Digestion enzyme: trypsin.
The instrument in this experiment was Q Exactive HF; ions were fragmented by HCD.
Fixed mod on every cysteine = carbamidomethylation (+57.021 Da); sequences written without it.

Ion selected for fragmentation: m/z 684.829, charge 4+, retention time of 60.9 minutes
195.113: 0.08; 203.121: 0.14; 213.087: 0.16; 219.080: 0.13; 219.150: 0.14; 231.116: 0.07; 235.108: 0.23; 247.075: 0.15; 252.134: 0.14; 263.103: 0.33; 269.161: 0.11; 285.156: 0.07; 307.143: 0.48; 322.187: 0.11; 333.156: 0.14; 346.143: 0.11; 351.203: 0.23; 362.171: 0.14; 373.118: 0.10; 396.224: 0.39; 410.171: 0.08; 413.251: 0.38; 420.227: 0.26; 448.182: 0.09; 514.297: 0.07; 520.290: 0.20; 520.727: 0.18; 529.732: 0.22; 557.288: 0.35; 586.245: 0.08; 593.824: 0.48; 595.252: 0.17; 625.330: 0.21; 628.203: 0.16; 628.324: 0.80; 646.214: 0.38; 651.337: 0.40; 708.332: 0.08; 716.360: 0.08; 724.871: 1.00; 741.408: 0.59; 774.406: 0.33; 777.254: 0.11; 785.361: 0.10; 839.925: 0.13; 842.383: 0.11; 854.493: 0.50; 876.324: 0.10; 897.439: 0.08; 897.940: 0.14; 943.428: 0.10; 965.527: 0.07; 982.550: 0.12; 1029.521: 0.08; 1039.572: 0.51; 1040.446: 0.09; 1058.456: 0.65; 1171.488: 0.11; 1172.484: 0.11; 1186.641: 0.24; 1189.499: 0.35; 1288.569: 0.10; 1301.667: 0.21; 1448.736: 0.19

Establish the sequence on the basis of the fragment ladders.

The neutral mass of the precursor (m/z 684.829, 4+) is 2735.287 Da.

For the y series, read from the C-terminus and start from water plus a proton (19.018):
y2 307.143: +288.125 = a gap, perhaps C(+57.02) + K
y3 420.227: +113.084 = L/I
y4 557.288: +137.061 = H
y5 628.324: +71.036 = A
y6 741.408: +113.084 = L/I
y7 854.493: +113.085 = L/I
y8 982.550: +128.057 = Q
y9 1039.572: +57.022 = G
y10 1186.641: +147.069 = F
y11 1301.667: +115.026 = D
y12 1448.736: +147.069 = F
Delta (MH+ - last y): 1287.56 = a gap, left open

b series | from N-terminus | start H+ (1.007):
b? 413.251: +412.244 = a gap, left open
b? 625.330: +212.079 = a gap, perhaps D + P
b? 785.361: +160.031 = C(+57.02)
b? 842.383: +57.022 = G
b? 943.428: +101.045 = T
b? 1058.456: +115.028 = D
b? 1189.499: +131.043 = M
b? 1288.569: +99.070 = V

These steps get as far as [412.244][212.079]CGTDMVFDFGQLLAHL[288.125], leaving the gaps open. Read L as L or I.

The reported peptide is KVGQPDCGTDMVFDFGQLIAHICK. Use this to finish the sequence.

KVGQ weighs 412.243, for the gap of 412.244.
PD weighs 212.080, for the gap of 212.079.
C(+57.02)K weighs 288.126, for the gap of 288.125.
The whole peptide comes to 2735.287 Da, against 2735.287 measured.

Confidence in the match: near certain
Matched peaks: {"internal MV-CO": 203.121, "internal PD": 213.087, "internal DM-CO": 219.080, "internal MV": 231.116, "internal FD-CO": 235.108, "internal DM": 247.075, "internal FD": 263.103, "internal VGQ": 285.156, "y2": 307.143, "internal IAH": 322.187, "internal FGQ": 333.156, "internal DMV": 346.143, "internal VFD": 362.171, "internal PDC": 373.118, "internal FDF": 410.171, "b4": 413.251, "y3": 420.227, "internal DFGQ": 448.182, "y9++": 520.290, "b10-H2O++": 520.727, "b10++": 529.732, "y4": 557.288, "b11-H2O++": 586.245, "y10++": 593.824, "b11++": 595.252, "b6": 625.330, "y5": 628.324, "internal PDCGTD": 646.214, "y11++": 651.337, "y12-NH3++": 716.360, "y12++": 724.871, "y6": 741.408, "y13++": 774.406, "b7": 785.361, "y14++": 839.925, "b8": 842.383, "y7": 854.493, "y15++": 897.439, "y15++ M+1": 897.940, "b9": 943.428, "y8-NH3": 965.527, "y8": 982.550, "y9": 1039.572, "b10-H2O": 1040.446, "b10": 1058.456, "b11-H2O": 1171.488, "b11-H2O M+1": 1172.484, "y10": 1186.641, "b11": 1189.499, "b12": 1288.569, "y11": 1301.667, "y12": 1448.736}